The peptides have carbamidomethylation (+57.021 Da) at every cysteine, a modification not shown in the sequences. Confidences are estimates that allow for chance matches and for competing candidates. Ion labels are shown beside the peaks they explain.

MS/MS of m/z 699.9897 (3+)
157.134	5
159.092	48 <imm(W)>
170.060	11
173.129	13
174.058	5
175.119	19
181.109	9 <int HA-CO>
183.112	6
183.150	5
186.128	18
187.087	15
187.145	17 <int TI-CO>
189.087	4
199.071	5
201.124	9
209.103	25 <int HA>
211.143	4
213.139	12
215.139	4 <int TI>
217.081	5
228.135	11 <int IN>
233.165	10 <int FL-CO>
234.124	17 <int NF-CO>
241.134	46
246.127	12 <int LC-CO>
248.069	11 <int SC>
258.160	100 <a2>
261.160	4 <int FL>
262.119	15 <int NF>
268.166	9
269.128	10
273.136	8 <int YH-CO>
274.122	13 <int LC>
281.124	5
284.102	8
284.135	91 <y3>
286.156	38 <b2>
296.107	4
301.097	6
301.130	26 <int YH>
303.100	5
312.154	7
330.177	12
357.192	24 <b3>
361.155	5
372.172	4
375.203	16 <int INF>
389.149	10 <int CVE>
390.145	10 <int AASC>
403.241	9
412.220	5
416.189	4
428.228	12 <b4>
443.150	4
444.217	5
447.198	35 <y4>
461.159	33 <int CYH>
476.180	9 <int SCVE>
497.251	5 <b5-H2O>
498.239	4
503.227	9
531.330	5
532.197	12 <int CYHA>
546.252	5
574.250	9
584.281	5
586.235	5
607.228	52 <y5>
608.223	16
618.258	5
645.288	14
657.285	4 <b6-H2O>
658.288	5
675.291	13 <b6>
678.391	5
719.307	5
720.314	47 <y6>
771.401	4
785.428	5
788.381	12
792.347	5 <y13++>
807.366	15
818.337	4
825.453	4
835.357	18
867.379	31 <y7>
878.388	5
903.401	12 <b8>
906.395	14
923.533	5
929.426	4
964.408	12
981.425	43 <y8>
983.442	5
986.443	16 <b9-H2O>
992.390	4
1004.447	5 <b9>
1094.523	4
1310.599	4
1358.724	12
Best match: WVAASCVETINFLCYHAG - 99%
Mods: only the fixed ones
Precursor error: +1.2 ppm
Bond coverage: 13 of 17
Measured neutral mass: 2096.947 Da
Residues the ladder does not order: W1-V2, V7-E8, H16-G18

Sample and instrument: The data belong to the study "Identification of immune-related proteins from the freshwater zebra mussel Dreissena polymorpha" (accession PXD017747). The sample was prepared from Dreissena polymorpha. Peptides were generated by digestion with trypsin. Instrument = Q Exactive HF.